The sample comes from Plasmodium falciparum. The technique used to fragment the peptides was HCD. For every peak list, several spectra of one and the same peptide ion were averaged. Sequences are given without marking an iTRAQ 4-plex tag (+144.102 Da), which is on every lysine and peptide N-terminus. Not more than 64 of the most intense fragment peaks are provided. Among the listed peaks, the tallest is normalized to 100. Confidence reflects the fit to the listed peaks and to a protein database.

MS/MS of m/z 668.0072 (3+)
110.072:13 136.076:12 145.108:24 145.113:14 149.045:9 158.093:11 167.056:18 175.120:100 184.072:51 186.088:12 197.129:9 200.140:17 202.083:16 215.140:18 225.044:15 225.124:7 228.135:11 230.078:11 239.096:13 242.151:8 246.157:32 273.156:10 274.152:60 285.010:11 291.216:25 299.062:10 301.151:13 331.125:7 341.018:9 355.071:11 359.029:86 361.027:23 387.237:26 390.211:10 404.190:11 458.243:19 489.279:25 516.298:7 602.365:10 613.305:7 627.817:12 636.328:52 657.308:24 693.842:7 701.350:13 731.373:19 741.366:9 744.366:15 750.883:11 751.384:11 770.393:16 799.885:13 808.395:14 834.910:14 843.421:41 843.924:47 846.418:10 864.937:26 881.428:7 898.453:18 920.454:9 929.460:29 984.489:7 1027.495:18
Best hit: EIQTDNIEQINRNDR (confident)
Mods: only the fixed ones
Molecular formula: C78[13C]3H136N27[15N]O31
Calculated mass: 2000.9997 Da
Explained intensity: 41%
Cleavages seen: 8 of 14
What each peak is:
110.072 13 ?
136.076 12 ?
145.108 24 cleaved tag
145.113 14 ?
149.045 9 ?
158.093 11 y1-NH3+
167.056 18 ?
175.120 100 y1+
184.072 51 ?
186.088 12 ?
197.129 9 ?
200.140 17 ?
202.083 16 ?
215.140 18 ?
225.044 15 ?
225.124 7 ?
228.135 11 ?
230.078 11 ?
239.096 13 ?
242.151 8 ?
246.157 32 a1+
273.156 10 ?
274.152 60 b1+
285.010 11 ?
291.216 25 ?
299.062 10 ?
301.151 13 ?
331.125 7 internal-TDN
341.018 9 ?
355.071 11 ?
359.029 86 ?
361.027 23 ?
387.237 26 b2+
390.211 10 ?
404.190 11 y3+
458.243 19 y7++
489.279 25 ?
516.298 7 ?
602.365 10 ?
613.305 7 ?
627.817 12 y10-NH3++
636.328 52 y10++
657.308 24 y5-NH3+
693.842 7 y11++
701.350 13 ?
731.373 19 b5+
741.366 9 ?
744.366 15 y12++
750.883 11 ?
751.384 11 ?
770.393 16 y6-NH3+
799.885 13 ?
808.395 14 y13++
834.910 14 ?
843.421 41 ?
843.924 47 ?
846.418 10 ?
864.937 26 y14++
881.428 7 ?
898.453 18 y7-NH3+
920.454 9 ?
929.460 29 ?
984.489 7 ?
1027.495 18 y8-NH3+